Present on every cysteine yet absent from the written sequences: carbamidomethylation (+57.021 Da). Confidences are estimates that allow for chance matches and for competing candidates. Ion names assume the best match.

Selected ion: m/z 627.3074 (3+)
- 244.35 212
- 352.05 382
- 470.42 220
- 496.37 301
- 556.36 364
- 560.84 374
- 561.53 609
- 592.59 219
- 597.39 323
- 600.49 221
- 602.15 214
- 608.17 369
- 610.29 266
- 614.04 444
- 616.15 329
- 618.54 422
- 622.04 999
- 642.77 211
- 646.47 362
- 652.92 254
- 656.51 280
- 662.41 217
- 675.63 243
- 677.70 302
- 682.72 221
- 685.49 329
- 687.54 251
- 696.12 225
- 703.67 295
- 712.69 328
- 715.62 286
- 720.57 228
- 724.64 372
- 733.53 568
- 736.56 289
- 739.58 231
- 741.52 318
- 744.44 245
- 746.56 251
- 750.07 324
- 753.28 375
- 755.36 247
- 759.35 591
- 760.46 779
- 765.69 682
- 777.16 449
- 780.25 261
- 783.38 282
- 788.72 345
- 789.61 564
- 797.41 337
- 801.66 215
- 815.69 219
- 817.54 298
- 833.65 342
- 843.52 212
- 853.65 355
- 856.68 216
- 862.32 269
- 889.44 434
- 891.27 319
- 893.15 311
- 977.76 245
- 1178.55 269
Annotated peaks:
496.37 → y8++
560.84 → y9++ +E
618.54 → y10++ +D
724.64 → y12++ +VL
788.72 → y13++ +E
760.46 → b6
889.44 → b7 +E
1178.55 → b9 +CE
703.67 → b11++ +AR
753.28 → b12++ +V
853.65 → b14++ +NS
Peptide call: FREVLDECEARVNSR
Est. probability: 99%
PTMs: only the fixed ones | Molecular formula: C77H126N26O27S | Theoretical neutral mass: 1878.9006 Da | Intensity explained: 20% | Cleavages seen: 9 of 14 | Protein match: Cytochrome b-c1 complex subunit 6 (UQCRH, A0ABM5G7Q4) | Position in protein: 43-57 | Taxon: Pogona vitticeps | Precursor neutral mass: 1878.900 Da | Stretches of unproven order: F1-R2, V4-L5, C8-E9, A10-R11, N13-S14

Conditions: Sampled organism(s): Pogona vitticeps. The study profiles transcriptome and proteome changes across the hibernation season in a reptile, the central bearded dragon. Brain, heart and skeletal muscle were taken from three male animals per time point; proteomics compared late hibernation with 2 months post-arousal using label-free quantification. Enzymatic digestion was performed using trypsin. Tandem mass spectra were obtained on Orbitrap Fusion Lumos. Fragment tolerance: 0.5 m/z.